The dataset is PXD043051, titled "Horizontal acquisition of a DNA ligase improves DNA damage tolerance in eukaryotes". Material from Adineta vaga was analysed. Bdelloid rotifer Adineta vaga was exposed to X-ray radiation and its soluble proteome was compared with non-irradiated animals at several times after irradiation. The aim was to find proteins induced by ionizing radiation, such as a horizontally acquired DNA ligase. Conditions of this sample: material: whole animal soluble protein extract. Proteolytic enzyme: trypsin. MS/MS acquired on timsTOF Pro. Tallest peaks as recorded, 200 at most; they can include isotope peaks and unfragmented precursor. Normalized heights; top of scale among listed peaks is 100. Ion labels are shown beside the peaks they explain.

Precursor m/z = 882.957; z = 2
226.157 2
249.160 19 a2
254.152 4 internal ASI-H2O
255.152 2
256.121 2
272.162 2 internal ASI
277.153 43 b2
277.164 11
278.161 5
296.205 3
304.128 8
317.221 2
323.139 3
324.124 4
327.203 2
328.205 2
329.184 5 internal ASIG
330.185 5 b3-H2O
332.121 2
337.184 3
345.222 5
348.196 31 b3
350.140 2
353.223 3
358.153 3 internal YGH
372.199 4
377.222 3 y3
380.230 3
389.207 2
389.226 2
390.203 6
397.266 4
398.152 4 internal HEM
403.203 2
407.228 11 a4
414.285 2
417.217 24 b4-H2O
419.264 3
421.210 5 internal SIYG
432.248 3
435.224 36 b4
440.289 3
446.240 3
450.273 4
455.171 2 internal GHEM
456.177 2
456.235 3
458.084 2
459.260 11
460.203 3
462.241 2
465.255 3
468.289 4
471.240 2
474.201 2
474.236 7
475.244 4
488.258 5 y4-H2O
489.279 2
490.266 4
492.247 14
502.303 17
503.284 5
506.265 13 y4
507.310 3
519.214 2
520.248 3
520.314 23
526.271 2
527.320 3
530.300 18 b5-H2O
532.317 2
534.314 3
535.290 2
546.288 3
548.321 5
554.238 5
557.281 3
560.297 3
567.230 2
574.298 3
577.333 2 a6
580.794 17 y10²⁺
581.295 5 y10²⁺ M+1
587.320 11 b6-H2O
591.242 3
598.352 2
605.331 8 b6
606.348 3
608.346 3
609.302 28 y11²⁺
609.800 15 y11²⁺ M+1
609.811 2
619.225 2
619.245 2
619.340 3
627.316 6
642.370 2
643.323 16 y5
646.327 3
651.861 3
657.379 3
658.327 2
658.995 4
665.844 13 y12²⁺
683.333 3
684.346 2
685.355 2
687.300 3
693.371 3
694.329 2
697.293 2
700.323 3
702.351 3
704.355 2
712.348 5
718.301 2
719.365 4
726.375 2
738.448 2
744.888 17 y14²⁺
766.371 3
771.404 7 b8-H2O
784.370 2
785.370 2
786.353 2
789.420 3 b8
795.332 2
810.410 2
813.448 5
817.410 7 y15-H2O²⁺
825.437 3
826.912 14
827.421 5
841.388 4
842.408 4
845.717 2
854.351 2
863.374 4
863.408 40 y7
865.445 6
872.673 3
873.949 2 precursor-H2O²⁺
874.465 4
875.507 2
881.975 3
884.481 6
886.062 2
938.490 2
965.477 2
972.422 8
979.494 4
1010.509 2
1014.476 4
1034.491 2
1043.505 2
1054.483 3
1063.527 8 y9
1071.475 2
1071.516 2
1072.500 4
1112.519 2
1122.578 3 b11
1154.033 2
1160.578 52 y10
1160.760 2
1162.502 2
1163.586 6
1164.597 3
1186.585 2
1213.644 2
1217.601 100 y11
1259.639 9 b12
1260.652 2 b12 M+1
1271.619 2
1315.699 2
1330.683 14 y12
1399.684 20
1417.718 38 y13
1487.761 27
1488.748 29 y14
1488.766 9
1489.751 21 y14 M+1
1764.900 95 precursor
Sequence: IYASIGPSIYGHEMVK
Estimated confidence: 0.99
Not ruled out: none close
Modifications: none | Bonds covered: 11 of 15 | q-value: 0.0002 | Observed mass: 1763.899 Da